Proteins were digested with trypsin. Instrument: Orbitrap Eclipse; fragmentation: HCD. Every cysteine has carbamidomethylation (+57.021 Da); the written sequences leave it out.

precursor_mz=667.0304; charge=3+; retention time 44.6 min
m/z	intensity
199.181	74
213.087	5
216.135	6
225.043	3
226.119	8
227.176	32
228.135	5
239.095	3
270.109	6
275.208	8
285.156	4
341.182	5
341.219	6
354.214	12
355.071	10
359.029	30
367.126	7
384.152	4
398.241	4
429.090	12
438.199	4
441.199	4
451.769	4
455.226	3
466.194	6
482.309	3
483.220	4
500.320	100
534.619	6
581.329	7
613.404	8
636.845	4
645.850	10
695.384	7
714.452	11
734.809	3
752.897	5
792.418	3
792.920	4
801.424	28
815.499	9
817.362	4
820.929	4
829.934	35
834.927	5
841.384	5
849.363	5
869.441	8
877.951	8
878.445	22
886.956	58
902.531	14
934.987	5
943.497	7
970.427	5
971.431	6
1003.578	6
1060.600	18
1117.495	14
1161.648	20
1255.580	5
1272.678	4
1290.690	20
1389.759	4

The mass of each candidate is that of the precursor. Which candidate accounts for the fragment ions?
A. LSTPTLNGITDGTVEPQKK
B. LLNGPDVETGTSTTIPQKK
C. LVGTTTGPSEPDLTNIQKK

Candidate B, LLNGPDVETGTSTTIPQKK. A count of matched b and y ions gives 5 for A, 23 for B and 4 for C.

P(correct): 0.99
Peak labels:
ion	m/z
a2	199.181
int PD	213.087
int PQ	226.119
b2	227.176
int LN	228.135
int GPD	270.109
y2	275.208
int LNG	285.156
b3	341.219
int PQK	354.214
int NGPD	384.152
b4	398.241
int PDVE	441.199
y8++	451.769
y4-H2O	482.309
y4	500.320
y11++	581.329
y5	613.404
y12-H2O++	636.845
y12++	645.850
y13++	695.384
y6	714.452
y14++	752.897
y15-H2O++	792.418
y15-H2O++ isotope	792.920
y15++	801.424
y7	815.499
y16-H2O++	820.929
y16++	829.934
y17-H2O++	877.951
y17-NH3++	878.445
y17++	886.956
y8	902.531
y18-NH3++	934.987
y18++	943.497
y9	1003.578
y10	1060.600
y11	1161.648
y12-H2O	1272.678
y12	1290.690
y13	1389.759